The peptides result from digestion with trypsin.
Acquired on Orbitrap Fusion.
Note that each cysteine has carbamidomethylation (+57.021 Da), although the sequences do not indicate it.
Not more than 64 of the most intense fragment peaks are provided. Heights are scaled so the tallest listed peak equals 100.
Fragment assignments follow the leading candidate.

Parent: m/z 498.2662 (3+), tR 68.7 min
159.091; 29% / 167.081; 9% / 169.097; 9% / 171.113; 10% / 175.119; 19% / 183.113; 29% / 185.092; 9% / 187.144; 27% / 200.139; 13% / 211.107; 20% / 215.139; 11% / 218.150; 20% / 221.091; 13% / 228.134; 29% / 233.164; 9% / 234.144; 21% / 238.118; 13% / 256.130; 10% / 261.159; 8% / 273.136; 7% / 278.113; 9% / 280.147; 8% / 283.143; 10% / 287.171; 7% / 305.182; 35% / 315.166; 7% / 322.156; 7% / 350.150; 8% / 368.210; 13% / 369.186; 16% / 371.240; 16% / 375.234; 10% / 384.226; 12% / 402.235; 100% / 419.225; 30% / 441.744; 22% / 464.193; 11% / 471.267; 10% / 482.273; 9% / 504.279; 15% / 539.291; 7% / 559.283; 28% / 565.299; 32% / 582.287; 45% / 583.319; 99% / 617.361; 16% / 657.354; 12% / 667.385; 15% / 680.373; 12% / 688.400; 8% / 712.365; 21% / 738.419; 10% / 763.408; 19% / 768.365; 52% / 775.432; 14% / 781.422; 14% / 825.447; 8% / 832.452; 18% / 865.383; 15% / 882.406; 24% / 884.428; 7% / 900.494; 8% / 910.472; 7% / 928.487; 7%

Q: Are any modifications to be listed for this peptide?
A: Negative.

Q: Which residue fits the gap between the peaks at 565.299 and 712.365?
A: Subtraction gives 147.066, which matches the residue mass of phenylalanine (F) (147.068).

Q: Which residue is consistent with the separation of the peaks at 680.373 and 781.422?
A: Measured gap 101.049 versus residue mass 101.048: a match to threonine (T).

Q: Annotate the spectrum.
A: 218.150 = y2 +AK | 305.182 = y3 +S | 402.235 = y4 +P | 565.299 = y5 +Y | 712.365 = y6 +F | 910.472 = y8 +PT | 215.139 = b2 +TL | 371.240 = b3 +R | 583.319 = b5 +PD | 680.373 = b6 +P | 781.422 = b7 +T | 928.487 = b8 +F | 200.139 = y2-H2O | 287.171 = y3-H2O | 384.226 = y4-H2O | 763.408 = b7-H2O | 187.144 = a2 | 900.494 = a8 | 238.118 = PSA-H2O internal | 256.130 = PSA internal | 369.186 = RPD internal | 482.273 = LRPD internal

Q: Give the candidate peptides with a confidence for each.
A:
  TLRPDPTFYPSAK, 0.99